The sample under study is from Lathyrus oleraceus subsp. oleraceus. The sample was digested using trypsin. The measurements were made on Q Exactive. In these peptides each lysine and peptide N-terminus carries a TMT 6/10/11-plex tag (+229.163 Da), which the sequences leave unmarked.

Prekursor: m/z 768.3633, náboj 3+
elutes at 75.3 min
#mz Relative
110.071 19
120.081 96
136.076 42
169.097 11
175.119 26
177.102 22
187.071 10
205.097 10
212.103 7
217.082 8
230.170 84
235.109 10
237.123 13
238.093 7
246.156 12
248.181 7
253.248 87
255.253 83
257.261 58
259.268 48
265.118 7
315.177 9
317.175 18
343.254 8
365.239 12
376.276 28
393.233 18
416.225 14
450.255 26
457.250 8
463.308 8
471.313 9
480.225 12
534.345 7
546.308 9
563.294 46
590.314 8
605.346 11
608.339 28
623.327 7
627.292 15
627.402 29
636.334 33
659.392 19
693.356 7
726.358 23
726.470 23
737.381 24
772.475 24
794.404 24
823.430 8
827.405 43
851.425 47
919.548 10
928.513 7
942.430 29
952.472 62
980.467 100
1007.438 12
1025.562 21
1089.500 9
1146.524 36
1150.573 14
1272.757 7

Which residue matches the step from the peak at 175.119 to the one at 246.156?
Delta = 71.037; match: alanine (A) (residue mass 71.037).

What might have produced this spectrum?
YGWTGGEIGFDTYFSM(+15.99)AR
Match confidence: confident, 99%

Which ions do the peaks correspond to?
y1 = 175.119 | y2 = 246.156 | y4 = 480.225 | y5 = 627.292 | b1 = 393.233 | b2 = 450.255 | b3 = 636.334 | b4 = 737.381 | b5 = 794.404 | b6 = 851.425 | b7 = 980.467 | b9 = 1150.573 | y4-CH4SO = 416.225 | y5-CH4SO = 563.294 | y6-CH4SO = 726.358 | y7-CH4SO = 827.405 | y8-CH4SO = 942.430 | y9-CH4SO = 1089.500 | y10-CH4SO = 1146.524 | a1 = 365.239 | a3 = 608.339 | a6 = 823.430 | a7 = 952.472 | immonium F = 120.081 | immonium Y = 136.076 | whole tag = 230.170
Probably co-isolated: IQVGVFSATM(+15.99)PPEALEITR/3 at m/z 768.76, with b2 = 471.313 | b4 = 627.402 | b5 = 726.470 | y8 = 928.513 | y9 = 1025.562